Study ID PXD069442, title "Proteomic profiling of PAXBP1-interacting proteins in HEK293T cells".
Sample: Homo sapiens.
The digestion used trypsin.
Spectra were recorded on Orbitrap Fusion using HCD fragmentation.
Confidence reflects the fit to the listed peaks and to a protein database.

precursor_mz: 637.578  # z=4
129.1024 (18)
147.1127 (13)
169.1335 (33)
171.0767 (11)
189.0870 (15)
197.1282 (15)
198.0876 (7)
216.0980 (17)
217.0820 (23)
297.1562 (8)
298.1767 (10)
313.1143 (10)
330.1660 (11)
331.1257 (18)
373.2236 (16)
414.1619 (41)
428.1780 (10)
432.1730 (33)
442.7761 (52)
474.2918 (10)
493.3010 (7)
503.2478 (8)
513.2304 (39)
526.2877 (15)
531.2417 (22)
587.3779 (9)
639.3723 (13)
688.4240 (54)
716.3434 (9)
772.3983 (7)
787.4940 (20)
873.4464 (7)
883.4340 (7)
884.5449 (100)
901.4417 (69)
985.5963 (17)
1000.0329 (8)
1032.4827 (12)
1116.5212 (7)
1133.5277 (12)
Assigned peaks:
147.1127 → y1 +K
474.2918 → y4 +DLV
587.3779 → y5 +I
688.4240 → y6 +T
787.4940 → y7 +V
884.5449 → y8 +P
442.7761 → y8(2+)
985.5963 → y9 +T
493.3010 → y9(2+)
772.3983 → y14(2+)
217.0820 → b2 +TD
331.1257 → b3 +N
432.1730 → b4 +T
531.2417 → b5 +V
716.3434 → b13(2+)
129.1024 → y1-H2O
1000.0329 → y18-H2O(2+)
313.1143 → b3-H2O
414.1619 → b4-H2O
513.2304 → b5-H2O
189.0870 → a2
503.2478 → a5
169.1335 → internal-VP-CO
197.1282 → internal-VP
198.0876 → internal-NT-H2O
216.0980 → internal-NT
298.1767 → internal-TVP
330.1660 → internal-TID
373.2236 → internal-PFK
428.1780 → internal-PSNE
526.2877 → internal-PVTID
639.3723 → internal-PVTIDL
Sequence: TDNTVPFKTPSNEMTPVTIDLVK, probability 99%
Formula: C112H183N27O38S
Calculated monoisotopic mass: 2546.2938 Da
Share of listed intensity explained: 83%
Cleavages seen: 13 of 22
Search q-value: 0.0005
Source protein: PAX3- and PAX7-binding protein 1 (PAXBP1, Q9Y5B6)
Protein's organism: Homo sapiens
Measured neutral mass: 2546.283 Da
Residues the ladder does not order: T1-D2, P6-T9, P10-E13, D20-V22